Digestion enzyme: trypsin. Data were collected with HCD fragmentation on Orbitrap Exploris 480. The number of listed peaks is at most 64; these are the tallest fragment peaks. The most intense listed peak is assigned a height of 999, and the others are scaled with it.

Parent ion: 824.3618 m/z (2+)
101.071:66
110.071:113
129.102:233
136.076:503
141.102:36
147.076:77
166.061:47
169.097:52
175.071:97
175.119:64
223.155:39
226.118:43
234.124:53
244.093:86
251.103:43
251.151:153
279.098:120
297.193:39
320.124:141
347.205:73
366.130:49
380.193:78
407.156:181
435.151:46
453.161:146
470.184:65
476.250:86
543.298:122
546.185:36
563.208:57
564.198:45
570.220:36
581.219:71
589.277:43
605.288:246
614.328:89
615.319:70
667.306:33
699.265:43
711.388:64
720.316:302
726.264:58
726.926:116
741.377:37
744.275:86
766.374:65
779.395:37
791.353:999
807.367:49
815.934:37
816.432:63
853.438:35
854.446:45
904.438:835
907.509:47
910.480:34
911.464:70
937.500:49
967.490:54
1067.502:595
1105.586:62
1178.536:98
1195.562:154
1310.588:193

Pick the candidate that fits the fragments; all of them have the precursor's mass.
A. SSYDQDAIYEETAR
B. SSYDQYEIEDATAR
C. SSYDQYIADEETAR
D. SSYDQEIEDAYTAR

Answer: C

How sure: near certain
Fragment matches: [(791.353, "y(7)"), (904.438, "y(8)"), (1067.502, "y(9)"), (136.076, "immonium Y"), (720.316, "y(6)"), (605.288, "y(5)"), (1310.588, "y(11)"), (407.156, "YDQ internal"), (1195.562, "y(10)"), (453.161, "b(4)"), (320.124, "b(3)-H2O"), (279.098, "YD internal"), (1178.536, "y(10)-NH3"), (175.071, "b(2)"), (476.250, "y(4)"), (244.093, "DQ internal"), (147.076, "a(2)"), (347.205, "y(3)"), (581.219, "b(5)"), (101.071, "immonium Q"), (175.119, "y(1)"), (563.208, "b(5)-H2O"), (366.130, "SYD internal"), (435.151, "b(4)-H2O"), (564.198, "b(5)-NH3"), (589.277, "y(10)-H2O++"), (251.103, "SY internal"), (570.220, "YDQY internal")]